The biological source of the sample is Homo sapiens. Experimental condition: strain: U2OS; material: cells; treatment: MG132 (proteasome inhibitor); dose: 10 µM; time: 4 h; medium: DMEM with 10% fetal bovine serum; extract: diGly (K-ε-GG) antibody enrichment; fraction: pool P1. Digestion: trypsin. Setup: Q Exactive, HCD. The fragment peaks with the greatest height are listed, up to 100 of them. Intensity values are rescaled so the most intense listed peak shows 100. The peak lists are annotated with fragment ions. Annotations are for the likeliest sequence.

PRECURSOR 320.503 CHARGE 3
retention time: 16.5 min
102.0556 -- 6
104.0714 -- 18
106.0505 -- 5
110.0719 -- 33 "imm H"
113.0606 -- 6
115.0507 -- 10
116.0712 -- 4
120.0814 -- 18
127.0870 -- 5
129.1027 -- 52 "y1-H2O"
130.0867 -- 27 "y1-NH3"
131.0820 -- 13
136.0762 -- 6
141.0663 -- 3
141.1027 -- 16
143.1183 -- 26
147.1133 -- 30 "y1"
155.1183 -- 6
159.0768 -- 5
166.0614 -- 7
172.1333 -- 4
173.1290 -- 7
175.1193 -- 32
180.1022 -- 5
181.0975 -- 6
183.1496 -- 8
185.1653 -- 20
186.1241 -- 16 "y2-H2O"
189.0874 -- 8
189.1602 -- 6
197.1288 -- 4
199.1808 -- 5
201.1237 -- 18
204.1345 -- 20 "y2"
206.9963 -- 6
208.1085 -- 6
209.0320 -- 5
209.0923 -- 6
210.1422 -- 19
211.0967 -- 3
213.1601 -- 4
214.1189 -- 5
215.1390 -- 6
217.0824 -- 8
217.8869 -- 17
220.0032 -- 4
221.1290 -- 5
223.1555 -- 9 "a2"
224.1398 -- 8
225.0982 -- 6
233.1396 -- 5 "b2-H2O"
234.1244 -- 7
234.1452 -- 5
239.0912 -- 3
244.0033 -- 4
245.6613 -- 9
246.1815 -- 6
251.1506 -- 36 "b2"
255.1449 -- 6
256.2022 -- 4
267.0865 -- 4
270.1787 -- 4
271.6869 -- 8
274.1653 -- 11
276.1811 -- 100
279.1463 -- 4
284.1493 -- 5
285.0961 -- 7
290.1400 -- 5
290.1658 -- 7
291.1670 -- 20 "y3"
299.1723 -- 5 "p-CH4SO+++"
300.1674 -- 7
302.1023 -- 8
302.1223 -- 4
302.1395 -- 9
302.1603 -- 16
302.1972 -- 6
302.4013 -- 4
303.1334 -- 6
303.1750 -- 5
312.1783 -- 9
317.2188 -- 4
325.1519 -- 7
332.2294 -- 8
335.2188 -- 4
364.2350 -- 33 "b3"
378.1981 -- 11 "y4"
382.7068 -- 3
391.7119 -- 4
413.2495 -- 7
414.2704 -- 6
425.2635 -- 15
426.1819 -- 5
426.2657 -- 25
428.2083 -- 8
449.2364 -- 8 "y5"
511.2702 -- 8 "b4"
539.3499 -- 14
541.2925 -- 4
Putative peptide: LHLM[+15.9949]ASSGK - firm, 99%
Molecular formula: C40H70N12O13S
Monoisotopic mass: 958.4906 Da
Intensity explained: 29%
Cleavages seen: 7 of 8
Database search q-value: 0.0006
Protein: Intermembrane lipid transfer protein VPS13C (VPS13C, Q709C8)
Organism: Homo sapiens
Precursor neutral mass: 958.487 Da
Order not fixed by the main ion series: L1-H2